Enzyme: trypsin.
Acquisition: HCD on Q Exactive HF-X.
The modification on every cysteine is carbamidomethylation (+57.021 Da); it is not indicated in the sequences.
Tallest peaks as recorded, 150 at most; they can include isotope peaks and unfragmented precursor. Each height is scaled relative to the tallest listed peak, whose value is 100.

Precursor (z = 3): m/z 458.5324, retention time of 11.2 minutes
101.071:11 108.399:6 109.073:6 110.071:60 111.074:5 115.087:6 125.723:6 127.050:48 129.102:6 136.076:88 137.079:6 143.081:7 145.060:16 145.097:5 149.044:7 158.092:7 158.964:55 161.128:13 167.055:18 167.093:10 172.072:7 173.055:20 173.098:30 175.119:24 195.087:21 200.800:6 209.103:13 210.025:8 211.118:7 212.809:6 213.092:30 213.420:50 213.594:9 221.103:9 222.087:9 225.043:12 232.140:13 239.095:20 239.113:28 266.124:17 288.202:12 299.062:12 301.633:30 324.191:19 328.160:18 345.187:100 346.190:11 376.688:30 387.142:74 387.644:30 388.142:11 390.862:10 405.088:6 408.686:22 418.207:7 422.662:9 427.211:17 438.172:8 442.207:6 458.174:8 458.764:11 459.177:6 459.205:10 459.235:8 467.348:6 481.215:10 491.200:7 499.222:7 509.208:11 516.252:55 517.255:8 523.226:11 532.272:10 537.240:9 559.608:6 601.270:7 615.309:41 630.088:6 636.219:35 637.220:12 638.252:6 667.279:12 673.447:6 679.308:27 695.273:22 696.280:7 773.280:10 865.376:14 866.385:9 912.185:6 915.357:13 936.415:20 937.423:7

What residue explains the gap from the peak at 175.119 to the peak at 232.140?
gap=57.021; residue=glycine (G); residue mass=57.021

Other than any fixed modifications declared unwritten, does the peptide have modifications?
Yes: oxidation on P12.

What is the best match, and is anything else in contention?
* GDAGHAGEYGNP[Oxidation]GR | probable

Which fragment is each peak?
  110.071 imm(H)
  111.074 imm(H) isotope
  136.076 imm(Y)
  137.079 imm(Y) isotope
  145.060 a2
  158.092 y1-NH3
  167.093 int(GH-CO)
  172.072 int(GN)
  173.055 b2
  173.098 y3^2
  175.119 y1
  195.087 int(GH)
  209.103 int(HA)
  232.140 y2
  266.124 int(AGH)
  328.160 y3-NH3
  345.187 y3
  346.190 y3 isotope
  438.172 b5
  442.207 y4-NH3
  481.215 a6
  491.200 b6-H2O
  499.222 y5-NH3
  509.208 b6
  516.252 y5
  517.255 y5 isotope
  537.240 y10^2
  601.270 y12^2
  667.279 a8
  679.308 y6
  695.273 b8
  696.280 b8 isotope
  865.376 y8
  866.385 y8 isotope
  915.357 b10
  936.415 y9
  937.423 y9 isotope

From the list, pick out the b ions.
b2, b5, b6, b8 and b10.

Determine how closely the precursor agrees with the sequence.
The theoretical value, m/z 458.5325, yields a relative error of -0.2 ppm.

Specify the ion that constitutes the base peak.
Ion y3 is the peak at m/z 345.187: the last 3 residues (PGR), charge 1+.